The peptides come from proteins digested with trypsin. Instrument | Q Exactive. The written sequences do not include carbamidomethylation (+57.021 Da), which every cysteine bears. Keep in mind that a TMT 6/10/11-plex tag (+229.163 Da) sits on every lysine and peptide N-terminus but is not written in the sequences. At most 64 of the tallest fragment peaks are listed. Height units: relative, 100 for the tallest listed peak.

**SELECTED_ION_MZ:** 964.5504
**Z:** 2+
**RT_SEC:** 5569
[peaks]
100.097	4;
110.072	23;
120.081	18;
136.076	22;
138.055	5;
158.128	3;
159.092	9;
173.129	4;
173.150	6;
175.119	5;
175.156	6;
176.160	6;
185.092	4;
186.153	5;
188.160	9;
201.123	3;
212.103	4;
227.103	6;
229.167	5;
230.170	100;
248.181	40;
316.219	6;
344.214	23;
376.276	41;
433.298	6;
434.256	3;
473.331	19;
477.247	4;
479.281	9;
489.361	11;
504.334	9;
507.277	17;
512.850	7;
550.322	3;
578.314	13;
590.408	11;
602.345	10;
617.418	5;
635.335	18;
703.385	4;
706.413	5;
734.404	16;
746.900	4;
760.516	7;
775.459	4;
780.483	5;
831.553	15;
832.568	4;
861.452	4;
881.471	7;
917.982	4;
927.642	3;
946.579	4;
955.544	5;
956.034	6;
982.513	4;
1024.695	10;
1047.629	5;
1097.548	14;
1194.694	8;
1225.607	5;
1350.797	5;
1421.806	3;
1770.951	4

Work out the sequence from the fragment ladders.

For precursor m/z 964.5504 and charge 2+: neutral mass 1927.086 Da.

y ions read from the C-terminal end; the starting point is water plus a proton (19.018):
y1 376.276: +357.258 = K(+229.16)
y2 489.361: +113.085 = L/I
y3 590.408: +101.047 = T
y5 760.516: +170.108 = a gap that fits A + V, or G + L/I (order open)
y6 831.553: +71.037 = A
y7 946.579: +115.026 = D
y8 1047.629: +101.050 = T
y9 1194.694: +147.065 = F
y ion 1350.797: +156.103 = a gap that fits R, or G + V (order open)
From the last y ion up to MH+: 577.30 = an unresolved gap

From the N-terminus, the b series, with one proton (1.007) as its origin:
b1 344.214: +343.207 = N with the terminal +229.16
b2 507.277: +163.063 = Y
b3 578.314: +71.037 = A
b4 635.335: +57.021 = G
b5 734.404: +99.069 = V
b6 881.471: +147.067 = F
b7 982.513: +101.042 = T
b8 1097.548: +115.035 = D
b ion 1225.607: +128.059 = a gap that fits Q, or A + G (order open)

b 1225.607 plus y 760.516 differs from the neutral mass plus two protons by 57.02 = G
b 1225.607 plus y 590.408 differs from the neutral mass plus two protons by 113.09 = L/I

Match: NYAGVFTDAGLTLK, calculated mass 1927.082 Da. These steps cannot tell L from I.

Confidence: near certain
Peak labels: intact tag (230.170); y1 (376.276); b1 (344.214); imm(Y) (136.076); imm(F) (120.081); b4 (635.335); b2 (507.277); b5 (734.404); y6 (831.553); b8 (1097.548); b3 (578.314); y2 (489.361); y3 (590.408); a2 (479.281); y9 (1194.694); y5 (760.516); b6 (881.471); precursor-NH3 2+ (956.034); a1 (316.219); a5 (706.413); y8 (1047.629); y11 (1350.797); b10 (1225.607); precursor-H2O 2+ (955.544); y7 (946.579); b7 (982.513); a3 (550.322)